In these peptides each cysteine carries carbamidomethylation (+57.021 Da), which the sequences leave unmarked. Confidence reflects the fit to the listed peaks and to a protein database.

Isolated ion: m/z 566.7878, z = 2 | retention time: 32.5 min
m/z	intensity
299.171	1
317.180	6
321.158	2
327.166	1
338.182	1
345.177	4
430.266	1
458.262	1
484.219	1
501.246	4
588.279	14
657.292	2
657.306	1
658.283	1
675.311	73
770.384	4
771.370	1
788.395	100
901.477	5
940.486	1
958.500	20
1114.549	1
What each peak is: 317.180 a4, 321.158 y2-NH3, 327.166 b4-H2O, 338.182 y2, 345.177 b4, 430.266 a5, 458.262 b5, 484.219 y3-NH3, 501.246 y3, 588.279 y4, 657.306 y5-H2O, 658.283 y5-NH3, 675.311 y5, 770.384 y6-H2O, 771.370 y6-NH3, 788.395 y6, 901.477 y7, 940.486 y8-H2O, 958.500 y8
Putative peptide: SSGILSSYYR
P(correct): 99%
Modified residues: none
Formula: C50H77N13O17
Theoretical neutral mass: 1131.5560 Da
Mass error: +4.4 ppm
Backbone bonds with an ion: 7 of 9
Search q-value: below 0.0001
Neutral mass: 1131.561 Da

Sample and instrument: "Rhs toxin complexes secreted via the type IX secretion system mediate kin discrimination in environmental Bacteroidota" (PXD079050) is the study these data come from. Sample source (organism): Chryseobacterium nematophagum. Experimental condition: material: culture supernatant (secreted proteins); genotype: wild type; time: overnight culture; extract: TCA precipitation. Protein cleavage by trypsin. What were the spectra measured on? timsTOF HT.